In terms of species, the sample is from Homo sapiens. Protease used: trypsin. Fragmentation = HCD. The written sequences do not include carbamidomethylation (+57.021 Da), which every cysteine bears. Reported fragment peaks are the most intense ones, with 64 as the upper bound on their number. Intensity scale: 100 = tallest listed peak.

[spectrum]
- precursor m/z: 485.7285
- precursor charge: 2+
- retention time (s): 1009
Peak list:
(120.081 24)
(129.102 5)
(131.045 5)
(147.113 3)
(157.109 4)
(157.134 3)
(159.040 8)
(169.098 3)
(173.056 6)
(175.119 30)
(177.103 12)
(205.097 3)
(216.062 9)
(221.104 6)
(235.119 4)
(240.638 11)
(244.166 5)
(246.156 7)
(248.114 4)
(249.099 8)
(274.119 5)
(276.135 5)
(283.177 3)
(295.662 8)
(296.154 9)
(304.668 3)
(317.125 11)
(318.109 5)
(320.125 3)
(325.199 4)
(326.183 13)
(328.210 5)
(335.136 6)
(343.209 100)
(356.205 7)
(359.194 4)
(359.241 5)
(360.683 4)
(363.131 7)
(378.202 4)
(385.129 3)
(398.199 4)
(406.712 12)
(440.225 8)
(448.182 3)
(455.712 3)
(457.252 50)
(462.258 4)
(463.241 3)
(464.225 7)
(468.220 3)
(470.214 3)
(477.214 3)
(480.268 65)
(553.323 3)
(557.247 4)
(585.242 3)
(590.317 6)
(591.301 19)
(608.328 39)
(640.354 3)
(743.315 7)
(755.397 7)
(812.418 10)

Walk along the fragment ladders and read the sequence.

Neutral precursor mass: 969.442 Da, from m/z 485.7285 at charge 2+.

For the y series, read from the C-terminus and start from water plus a proton (19.018):
y1 175.119: +156.101 = R
y2 246.156: +71.037 = A
y3 343.209: +97.053 = P
y4 480.268: +137.059 = H
y5 608.328: +128.060 = Q
y6 755.397: +147.069 = F
y7 812.418: +57.021 = G
Step from the last y ion to MH+: 158.03 = D with the terminal +43.01

The b-ion series, read from the N-terminus, with a start of 1.007 (one proton):
b1 159.040: +158.033 = D with the terminal +43.01
b2 216.062: +57.022 = G
b3 363.131: +147.069 = F

For the matched peptide, [Carbamyl]-DGFQHPAR, the calculated mass is 969.442 Da.

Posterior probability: 0.99
Interpreted peaks:
120.081: immonium F
131.045: a(1)
157.109: y(1)-H2O
159.040: b(1)
169.098: internal PA
175.119: y(1)
177.103: internal GF-CO
205.097: internal GF
216.062: b(2)
235.119: internal HP
240.638: y(4)(2+)
246.156: y(2)
276.135: internal FQ
296.154: y(5)-NH3(2+)
304.668: y(5)(2+)
325.199: y(3)-H2O
326.183: y(3)-NH3
335.136: a(3)
343.209: y(3)
363.131: b(3)
378.202: y(6)(2+)
398.199: y(7)-NH3(2+)
406.712: y(7)(2+)
462.258: y(4)-H2O
463.241: y(4)-NH3
470.214: internal GFQH
477.214: prec-NH3(2+)
480.268: y(4)
591.301: y(5)-NH3
608.328: y(5)
755.397: y(6)
812.418: y(7)